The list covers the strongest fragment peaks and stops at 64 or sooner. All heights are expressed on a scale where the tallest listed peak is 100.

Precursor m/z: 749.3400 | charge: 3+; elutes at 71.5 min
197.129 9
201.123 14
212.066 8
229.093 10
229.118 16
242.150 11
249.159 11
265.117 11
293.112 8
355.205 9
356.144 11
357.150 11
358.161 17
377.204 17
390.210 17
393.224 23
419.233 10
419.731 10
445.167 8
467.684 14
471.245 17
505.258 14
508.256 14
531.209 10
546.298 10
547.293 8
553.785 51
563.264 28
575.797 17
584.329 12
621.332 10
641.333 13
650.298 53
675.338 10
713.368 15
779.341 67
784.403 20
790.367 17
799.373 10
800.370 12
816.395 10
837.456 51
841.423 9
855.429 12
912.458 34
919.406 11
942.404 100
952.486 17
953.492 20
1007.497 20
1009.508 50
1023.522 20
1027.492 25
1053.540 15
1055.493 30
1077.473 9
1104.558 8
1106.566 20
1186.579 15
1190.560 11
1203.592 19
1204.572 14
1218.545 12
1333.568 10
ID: VEEILEQADYLYESGETEK selected as M+1
Reliability: 0.90
Mods: none | Intensity explained: 42% | Protein match: Regulator of microtubule dynamics protein 1 (RMDN1, Q96DB5) | Order not fixed by the main ion series: V1-E2, G15-E16, T17-K19
Ions assigned:
942.404,y8
779.341,y7
650.298,y6
912.458,b8
1055.493,y9
563.264,y5
1027.492,b9
471.245,b4
377.204,y3
358.161,b3
229.118,b2
713.368,b6
201.123,a2
1218.545,y10
584.329,b5
265.117,int. YE-CO
1190.560,b10
1333.568,y11
841.423,b7
293.112,int. YE
Probably mixed in: VLDNYLTSPLPEEVDETSAEDEGVSQR, charge 4, m/z 748.86; its peaks: y3 390.210, y5 546.298, y6 675.338, y7 790.367, y8 919.406, y10 1077.473

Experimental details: The origin of the sample is Homo sapiens. Sample conditions: material: exosomes (extracellular vesicles) from AML blasts; clinical group: acute myeloid leukemia; method: LC-MS/MS, Q Exactive. The peptides result from digestion with trypsin. Spectra were acquired by HCD fragmentation.